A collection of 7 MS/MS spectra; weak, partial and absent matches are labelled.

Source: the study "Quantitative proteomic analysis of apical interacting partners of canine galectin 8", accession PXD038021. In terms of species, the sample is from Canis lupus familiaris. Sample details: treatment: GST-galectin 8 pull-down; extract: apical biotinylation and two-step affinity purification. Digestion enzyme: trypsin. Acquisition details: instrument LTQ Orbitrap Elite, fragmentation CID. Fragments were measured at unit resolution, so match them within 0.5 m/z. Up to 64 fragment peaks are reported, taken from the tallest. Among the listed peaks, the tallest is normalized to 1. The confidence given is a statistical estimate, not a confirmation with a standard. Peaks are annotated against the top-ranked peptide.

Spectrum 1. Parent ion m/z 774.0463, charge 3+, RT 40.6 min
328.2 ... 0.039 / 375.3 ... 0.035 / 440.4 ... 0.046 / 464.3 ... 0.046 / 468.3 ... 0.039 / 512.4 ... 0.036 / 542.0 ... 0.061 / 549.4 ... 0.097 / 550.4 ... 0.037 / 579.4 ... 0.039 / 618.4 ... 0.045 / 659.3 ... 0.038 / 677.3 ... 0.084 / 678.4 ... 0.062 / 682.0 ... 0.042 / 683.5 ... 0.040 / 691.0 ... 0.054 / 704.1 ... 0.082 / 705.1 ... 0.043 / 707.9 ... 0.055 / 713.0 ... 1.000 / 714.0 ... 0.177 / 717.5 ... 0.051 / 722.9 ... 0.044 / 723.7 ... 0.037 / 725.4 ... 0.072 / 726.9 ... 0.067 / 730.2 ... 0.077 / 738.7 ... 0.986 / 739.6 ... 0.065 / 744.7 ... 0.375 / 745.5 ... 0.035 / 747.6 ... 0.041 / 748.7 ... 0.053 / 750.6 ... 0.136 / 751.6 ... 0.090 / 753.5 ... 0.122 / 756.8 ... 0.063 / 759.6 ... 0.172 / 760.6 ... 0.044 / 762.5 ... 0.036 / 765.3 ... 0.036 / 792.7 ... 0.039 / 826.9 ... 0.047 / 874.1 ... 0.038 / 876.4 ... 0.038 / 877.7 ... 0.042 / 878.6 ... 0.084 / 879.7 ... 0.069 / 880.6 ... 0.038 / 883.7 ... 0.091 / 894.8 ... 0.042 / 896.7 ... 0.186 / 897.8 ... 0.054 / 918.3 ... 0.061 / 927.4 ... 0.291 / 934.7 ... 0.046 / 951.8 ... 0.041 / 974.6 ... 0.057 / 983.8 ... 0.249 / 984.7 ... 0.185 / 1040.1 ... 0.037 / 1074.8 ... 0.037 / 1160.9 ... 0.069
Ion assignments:
- y3, 375.3
- b5, 468.3
- y4, 549.4
- y4 iso1, 550.4
- y5, 677.3
- y12-H2O(2+), 704.1
- y12(2+), 713.0
- b8-H2O, 750.6
- b9-H2O, 878.6
- y15(2+), 883.7
- b9, 896.7
- b9 iso1, 897.8
- y16(2+), 927.4
- y17(2+), 983.8
Putative peptide: GALILSNVQPSDTM(ox)VTQC(pam)EAR
Confidence: more likely than not, 80%
Close rivals: GALILSNVQP(ox)SDTMVTQC(pam)EAR (less likely, 5%)
Positional isomers that this scan does not fully resolve.
Species: Canis lupus

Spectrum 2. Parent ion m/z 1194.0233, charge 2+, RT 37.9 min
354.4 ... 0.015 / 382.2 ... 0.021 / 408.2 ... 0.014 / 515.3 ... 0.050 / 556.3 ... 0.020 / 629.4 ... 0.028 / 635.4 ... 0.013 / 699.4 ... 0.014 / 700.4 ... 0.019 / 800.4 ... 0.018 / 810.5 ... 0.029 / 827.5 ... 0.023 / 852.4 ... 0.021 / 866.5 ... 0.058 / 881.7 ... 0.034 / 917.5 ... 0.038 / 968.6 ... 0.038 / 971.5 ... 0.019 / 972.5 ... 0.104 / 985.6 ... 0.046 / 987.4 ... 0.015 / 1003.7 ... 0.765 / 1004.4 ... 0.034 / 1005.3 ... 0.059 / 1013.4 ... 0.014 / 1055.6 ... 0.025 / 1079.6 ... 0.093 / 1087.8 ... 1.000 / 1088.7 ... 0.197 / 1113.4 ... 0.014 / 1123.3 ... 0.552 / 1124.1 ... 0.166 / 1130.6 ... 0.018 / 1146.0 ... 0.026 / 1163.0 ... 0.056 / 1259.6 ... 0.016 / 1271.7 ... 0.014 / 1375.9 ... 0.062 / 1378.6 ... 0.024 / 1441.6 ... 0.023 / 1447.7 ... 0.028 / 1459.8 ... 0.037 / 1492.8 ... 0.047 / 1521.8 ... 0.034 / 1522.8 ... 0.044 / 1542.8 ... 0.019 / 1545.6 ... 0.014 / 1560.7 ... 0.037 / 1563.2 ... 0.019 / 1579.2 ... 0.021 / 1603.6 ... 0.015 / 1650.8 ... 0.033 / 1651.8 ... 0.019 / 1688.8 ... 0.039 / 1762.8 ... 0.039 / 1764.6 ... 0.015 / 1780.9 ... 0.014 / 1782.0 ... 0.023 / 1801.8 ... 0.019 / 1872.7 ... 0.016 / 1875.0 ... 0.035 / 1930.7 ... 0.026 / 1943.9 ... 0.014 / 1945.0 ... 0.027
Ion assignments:
- b5, 382.2
- y5, 515.3
- y8-NH3, 810.5
- y8, 827.5
- b9, 866.5
- a10, 985.6
- y17(2+), 1003.7
- y19(2+), 1087.8
- y20(2+), 1123.3
- y10, 1130.6
- y13, 1521.8
- b14, 1560.7
- y14, 1650.8
- y14 iso1, 1651.8
- b15, 1688.8
- y15-NH3, 1762.8
- b18, 1943.9
Putative peptide: AAAPAPEEEM(ox)DEC(cam)E(me)QALAAEPK
Confidence: more likely than not, 65%
Close rivals: AAAPAPEEEM(ox)DE(me)C(cam)EQALAAEPK (less likely, 15%)
Positional isomers that this scan does not fully resolve.

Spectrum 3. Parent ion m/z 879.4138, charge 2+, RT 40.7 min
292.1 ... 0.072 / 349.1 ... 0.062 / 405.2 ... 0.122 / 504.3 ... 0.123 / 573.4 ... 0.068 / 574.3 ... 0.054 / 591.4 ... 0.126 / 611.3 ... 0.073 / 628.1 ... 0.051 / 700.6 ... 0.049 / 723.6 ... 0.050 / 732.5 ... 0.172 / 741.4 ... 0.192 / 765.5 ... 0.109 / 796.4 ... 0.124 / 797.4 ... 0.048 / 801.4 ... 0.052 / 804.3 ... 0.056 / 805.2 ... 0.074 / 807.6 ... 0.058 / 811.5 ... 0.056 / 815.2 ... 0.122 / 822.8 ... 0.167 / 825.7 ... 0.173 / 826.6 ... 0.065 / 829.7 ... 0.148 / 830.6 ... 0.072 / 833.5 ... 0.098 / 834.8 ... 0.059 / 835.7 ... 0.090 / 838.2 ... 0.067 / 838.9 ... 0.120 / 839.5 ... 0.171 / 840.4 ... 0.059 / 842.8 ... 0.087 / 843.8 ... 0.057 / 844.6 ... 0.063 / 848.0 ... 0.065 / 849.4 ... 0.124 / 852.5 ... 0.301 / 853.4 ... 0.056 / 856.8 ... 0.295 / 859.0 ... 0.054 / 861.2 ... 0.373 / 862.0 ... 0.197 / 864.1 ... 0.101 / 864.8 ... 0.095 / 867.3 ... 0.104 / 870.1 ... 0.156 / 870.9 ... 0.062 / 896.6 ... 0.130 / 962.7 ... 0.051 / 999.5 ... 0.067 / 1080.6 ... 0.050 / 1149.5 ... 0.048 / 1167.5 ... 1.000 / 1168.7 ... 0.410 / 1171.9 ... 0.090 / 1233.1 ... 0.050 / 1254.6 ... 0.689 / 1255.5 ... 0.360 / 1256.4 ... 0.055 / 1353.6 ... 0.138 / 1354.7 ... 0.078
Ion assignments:
- y2, 349.1
- b3, 405.2
- b4, 504.3
- b5-H2O, 573.4
- b5, 591.4
- y4, 611.3
- y13-H2O(2+), 732.5
- b7-H2O or y13(2+), 741.4
- y6, 797.4
- y14(2+), 822.8
- y8, 999.5
- y10-H2O, 1149.5
- y10, 1167.5
- y10 iso1, 1168.7
- y11, 1254.6
- y11 iso1, 1255.5
- y12, 1353.6
- y12 iso1, 1354.7
Putative peptide: LYQVSPADSGEYVC(pam)R
Confidence: more likely than not, 70%

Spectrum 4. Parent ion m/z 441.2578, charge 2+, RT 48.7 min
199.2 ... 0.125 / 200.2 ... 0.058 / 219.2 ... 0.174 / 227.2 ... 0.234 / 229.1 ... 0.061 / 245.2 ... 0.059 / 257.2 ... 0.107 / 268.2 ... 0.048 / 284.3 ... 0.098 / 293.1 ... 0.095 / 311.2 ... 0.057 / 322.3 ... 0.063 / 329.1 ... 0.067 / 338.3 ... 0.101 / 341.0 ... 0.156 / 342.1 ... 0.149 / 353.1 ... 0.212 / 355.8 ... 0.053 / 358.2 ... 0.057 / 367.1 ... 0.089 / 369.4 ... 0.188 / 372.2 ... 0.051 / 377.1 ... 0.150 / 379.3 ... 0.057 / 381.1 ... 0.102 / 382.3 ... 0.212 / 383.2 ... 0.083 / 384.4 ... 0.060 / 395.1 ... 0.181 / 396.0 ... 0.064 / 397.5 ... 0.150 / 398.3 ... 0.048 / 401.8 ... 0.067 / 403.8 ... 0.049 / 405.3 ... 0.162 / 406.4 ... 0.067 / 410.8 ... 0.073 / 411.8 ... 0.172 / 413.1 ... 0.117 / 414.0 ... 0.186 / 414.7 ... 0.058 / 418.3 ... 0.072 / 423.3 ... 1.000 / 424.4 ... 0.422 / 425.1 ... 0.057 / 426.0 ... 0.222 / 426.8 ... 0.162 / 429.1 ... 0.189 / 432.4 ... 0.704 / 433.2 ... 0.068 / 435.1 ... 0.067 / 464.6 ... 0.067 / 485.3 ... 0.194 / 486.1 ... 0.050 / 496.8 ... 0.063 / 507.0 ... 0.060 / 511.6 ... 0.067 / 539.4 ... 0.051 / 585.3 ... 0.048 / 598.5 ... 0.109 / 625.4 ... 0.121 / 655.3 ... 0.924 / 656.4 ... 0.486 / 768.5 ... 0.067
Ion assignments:
- a2, 199.2
- b2, 227.2
- y2, 257.2
- b3, 284.3
- y3, 372.2
- b4-H2O, 379.3
- b4, 397.5
- b4 iso1, 398.3
- precursor-H2O(2+), 432.4
- y4, 485.3
- y5, 598.5
- b6, 625.4
- y6, 655.3
- y6 iso1, 656.4
- y7, 768.5
Putative peptide: ILGLLDTH
Confidence: almost certain, 99%
Termini: one end was not made by the enzyme

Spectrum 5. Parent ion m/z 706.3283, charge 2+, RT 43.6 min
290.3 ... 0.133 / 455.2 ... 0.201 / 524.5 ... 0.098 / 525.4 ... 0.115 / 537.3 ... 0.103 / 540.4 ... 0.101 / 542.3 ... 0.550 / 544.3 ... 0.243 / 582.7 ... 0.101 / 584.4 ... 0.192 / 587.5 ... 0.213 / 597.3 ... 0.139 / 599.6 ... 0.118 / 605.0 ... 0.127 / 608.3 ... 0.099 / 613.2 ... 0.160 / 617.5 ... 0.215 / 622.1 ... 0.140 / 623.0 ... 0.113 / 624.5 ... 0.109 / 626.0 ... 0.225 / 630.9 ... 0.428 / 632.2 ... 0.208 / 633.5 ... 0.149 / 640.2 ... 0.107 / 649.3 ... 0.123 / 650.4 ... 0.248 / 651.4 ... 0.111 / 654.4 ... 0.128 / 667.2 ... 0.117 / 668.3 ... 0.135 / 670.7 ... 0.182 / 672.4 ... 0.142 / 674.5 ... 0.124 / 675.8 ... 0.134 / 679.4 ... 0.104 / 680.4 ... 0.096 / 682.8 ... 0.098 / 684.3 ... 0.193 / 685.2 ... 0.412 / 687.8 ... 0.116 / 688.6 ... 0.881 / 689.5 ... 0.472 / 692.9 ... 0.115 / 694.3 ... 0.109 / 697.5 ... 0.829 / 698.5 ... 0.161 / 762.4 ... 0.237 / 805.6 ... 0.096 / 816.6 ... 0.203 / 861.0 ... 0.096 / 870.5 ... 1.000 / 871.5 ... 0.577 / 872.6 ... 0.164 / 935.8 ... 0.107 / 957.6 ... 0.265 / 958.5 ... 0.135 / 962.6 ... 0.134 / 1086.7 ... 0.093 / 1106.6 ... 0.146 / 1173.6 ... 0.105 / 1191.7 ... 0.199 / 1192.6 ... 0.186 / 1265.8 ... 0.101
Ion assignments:
- y4, 455.2
- b5, 537.3
- y5, 542.3
- b6-NH3, 633.5
- b6, 650.4
- b6 iso1, 651.4
- precursor-H2O(2+), 697.5
- y7, 762.4
- b8, 870.5
- b8 iso1, 871.5
- b9, 957.6
- b9 iso1, 958.5
- y9, 962.6
- b10-H2O, 1086.7
- b11-H2O, 1173.6
- b11, 1191.7
- b11 iso1, 1192.6
Putative peptide: VNVHSIGYSFSSD
Confidence: almost certain, 99%
Termini: one end was not made by the enzyme

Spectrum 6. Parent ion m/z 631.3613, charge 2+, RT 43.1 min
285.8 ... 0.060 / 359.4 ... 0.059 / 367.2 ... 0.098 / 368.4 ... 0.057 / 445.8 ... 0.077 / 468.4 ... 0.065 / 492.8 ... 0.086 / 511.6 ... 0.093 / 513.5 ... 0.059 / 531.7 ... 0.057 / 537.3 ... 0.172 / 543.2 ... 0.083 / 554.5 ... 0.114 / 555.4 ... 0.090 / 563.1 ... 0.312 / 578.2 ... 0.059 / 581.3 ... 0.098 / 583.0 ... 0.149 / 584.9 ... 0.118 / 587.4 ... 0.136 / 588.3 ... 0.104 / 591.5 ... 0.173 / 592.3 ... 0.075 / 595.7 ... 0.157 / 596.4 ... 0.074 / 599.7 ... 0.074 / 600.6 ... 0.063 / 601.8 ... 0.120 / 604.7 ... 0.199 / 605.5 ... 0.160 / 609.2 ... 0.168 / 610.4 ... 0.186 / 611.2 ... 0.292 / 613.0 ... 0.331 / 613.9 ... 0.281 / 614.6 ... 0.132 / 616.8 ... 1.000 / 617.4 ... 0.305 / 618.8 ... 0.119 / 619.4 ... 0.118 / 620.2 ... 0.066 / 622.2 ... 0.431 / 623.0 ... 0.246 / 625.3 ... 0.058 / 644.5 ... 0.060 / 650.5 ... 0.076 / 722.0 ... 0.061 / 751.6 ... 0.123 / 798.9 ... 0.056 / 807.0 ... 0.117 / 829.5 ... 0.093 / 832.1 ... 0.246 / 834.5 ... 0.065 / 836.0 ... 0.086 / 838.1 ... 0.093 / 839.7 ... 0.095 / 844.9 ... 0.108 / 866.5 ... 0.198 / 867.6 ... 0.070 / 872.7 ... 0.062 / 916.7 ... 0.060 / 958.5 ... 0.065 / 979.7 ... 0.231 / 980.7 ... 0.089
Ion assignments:
- y3, 367.2
- b5, 511.6
- y5, 537.3
- y10(2+), 554.5
- y11(2+), 583.0
- precursor-H2O(2+), 622.2
- y6, 650.5
- y7, 751.6
- y8, 866.5
- y9, 979.7
- y9 iso1, 980.7
Putative peptide: PGKIDTLGIYGK
Confidence: almost certain, 99%
Termini: one end was not made by the enzyme

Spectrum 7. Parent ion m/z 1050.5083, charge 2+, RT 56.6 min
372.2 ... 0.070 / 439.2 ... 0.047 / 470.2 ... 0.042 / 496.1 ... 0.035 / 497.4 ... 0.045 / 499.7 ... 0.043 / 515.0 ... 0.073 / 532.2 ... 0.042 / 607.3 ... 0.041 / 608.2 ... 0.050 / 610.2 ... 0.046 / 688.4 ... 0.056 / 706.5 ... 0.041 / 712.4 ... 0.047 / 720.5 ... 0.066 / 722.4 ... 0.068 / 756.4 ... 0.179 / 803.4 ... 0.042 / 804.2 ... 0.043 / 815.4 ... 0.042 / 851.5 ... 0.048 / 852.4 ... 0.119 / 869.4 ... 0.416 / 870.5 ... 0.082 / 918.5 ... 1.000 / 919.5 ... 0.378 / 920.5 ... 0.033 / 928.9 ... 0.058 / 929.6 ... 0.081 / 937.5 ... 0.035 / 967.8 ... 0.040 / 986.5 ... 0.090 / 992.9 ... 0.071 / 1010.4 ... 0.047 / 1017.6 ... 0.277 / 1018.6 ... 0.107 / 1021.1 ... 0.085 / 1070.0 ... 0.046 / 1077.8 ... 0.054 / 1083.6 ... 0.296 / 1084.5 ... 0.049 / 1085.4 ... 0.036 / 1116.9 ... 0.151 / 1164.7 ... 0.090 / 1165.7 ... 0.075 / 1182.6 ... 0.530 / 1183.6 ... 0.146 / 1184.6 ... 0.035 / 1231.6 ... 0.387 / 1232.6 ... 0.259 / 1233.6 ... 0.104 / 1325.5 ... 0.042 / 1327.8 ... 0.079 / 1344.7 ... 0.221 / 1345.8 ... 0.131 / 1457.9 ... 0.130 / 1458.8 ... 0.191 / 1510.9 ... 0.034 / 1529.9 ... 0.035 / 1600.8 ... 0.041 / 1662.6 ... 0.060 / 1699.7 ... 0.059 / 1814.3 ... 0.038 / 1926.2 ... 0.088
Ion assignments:
- b3, 372.2
- y4, 532.2
- y6, 688.4
- y13-H2O(2+), 720.5
- b7, 756.4
- y7, 803.4
- b8-H2O, 851.5
- b8-NH3, 852.4
- b8, 869.4
- b8 iso1, 870.5
- y8, 918.5
- y8 iso1, 919.5
- y9, 1017.6
- y9 iso1, 1018.6
- b10, 1083.6
- b10 iso1, 1084.5
- y10, 1116.9
- b11-H2O, 1164.7
- b11, 1182.6
- b11 iso1, 1183.6
- y11, 1231.6
- y11 iso1, 1232.6
- y12-NH3, 1327.8
- y12, 1344.7
- y12 iso1, 1345.8
- y13, 1457.9
- y14-H2O, 1510.9
- b18, 1926.2
Putative peptide: DQQEAALLDVVN(deam)DGVEDLR
Confidence: highly likely, 95%